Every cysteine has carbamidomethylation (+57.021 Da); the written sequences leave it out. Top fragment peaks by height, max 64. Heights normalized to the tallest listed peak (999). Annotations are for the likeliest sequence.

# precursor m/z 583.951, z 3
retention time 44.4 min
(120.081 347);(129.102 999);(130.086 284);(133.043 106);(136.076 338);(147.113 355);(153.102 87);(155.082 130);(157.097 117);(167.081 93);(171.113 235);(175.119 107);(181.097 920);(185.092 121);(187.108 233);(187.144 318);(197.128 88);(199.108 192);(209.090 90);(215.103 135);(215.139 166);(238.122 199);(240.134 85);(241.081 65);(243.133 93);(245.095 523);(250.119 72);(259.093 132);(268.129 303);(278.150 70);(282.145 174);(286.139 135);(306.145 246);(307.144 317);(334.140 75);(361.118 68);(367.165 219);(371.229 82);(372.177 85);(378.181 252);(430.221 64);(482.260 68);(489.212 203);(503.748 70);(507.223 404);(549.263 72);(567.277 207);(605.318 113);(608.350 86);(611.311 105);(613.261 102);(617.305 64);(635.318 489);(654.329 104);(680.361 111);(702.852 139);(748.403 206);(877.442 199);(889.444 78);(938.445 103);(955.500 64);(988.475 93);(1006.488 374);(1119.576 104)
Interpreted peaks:
  147.113 y_1+ +K
  307.144 y_2+ +C
  378.181 y_3+ +A
  507.223 y_4+ +E
  635.318 y_5+ +K
  748.403 y_6+ +I
  877.442 y_7+ +E
  1006.488 y_8+ +E
  503.748 y_8++
  1119.576 y_9+ +I
  654.329 y_11++ +ST
  702.852 y_12++ +P
  245.095 b_2+ +M[Oxidation]P
  129.102 y_1-H2O+
  130.086 y_1-NH3+
  489.212 y_4-H2O+
  617.305 y_5-H2O+
  430.221 y_7-H2O++
  988.475 y_8-H2O+
  181.097 b_2-CH4SO+
  282.145 b_3-CH4SO+
  567.277 b_6-CH4SO+
  613.261 b_6-H2O+
  680.361 b_7-CH4SO+
  938.445 b_9-CH4SO+
  268.129 int(TPS-H2O)
  286.139 int(TPS)
  361.118 int(EAC)
  371.229 int(EIK)
  372.177 int(IEE)
  133.043 imm(C(cam))
Candidate peptides:
#1 M[Oxidation]PTPSTIEEIKEACK (very high, 99%)
Chemical formula: C73H124N18O27S2; Calculated monoisotopic mass: 1748.8325 Da; Observed mass: 1748.831 Da

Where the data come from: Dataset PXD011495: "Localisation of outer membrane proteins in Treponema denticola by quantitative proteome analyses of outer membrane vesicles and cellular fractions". The sample is from Treponema denticola ATCC 35405. Sample conditions: strain: ATCC 35405. Digest: trypsin. Data acquired on Q Exactive.